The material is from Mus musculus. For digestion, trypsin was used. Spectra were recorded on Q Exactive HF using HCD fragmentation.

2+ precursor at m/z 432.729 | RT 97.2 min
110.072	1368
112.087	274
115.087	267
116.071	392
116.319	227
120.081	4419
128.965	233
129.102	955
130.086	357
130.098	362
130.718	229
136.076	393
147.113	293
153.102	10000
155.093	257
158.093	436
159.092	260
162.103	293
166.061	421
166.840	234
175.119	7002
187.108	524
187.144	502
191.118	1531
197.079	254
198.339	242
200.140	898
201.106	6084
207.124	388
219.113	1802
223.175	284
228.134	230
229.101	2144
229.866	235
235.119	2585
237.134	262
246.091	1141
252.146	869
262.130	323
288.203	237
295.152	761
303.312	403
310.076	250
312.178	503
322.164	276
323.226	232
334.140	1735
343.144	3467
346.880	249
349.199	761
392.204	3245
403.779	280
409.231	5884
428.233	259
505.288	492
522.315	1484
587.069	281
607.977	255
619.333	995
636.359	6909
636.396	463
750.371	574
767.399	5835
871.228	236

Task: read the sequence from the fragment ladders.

Precursor: m/z 432.729; charge: 2+; neutral mass: 863.443 Da.

y ladder, starting at 19.018 for water plus a proton, read from the C-terminus:
y1 175.119: +156.101 = R
y2 312.178: +137.059 = H
y3 409.231: +97.053 = P
y4 522.315: +113.084 = L/I
y5 636.359: +114.044 = N
y6 767.399: +131.040 = M
Remaining mass between the last y ion and MH+: 97.05 = P

Take a proton (1.007) as the start and read the b series from the N-terminus:
b2 229.101: +228.094 = a mass that would fit D + L/I, or E + V, or M + P, or N + N
b3 343.144: +114.043 = N

The matching sequence is PMNLPHR, which has a calculated mass of 863.444 Da. The mass differences alone cannot distinguish L from I.

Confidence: secure, 99%
Marked peaks:
mz,ion
110.072,H immonium
112.087,R-NH3 immonium
158.093,y1-NH3
175.119,y1
200.140,int NL-CO
201.106,a2
207.124,int PH-CO
228.134,int NL
229.101,b2
235.119,int PH
246.091,int MN
295.152,y2-NH3
312.178,y2
343.144,b3
392.204,y3-NH3
409.231,y3
505.288,y4-NH3
522.315,y4
619.333,y5-NH3
636.359,y5
750.371,y6-NH3
767.399,y6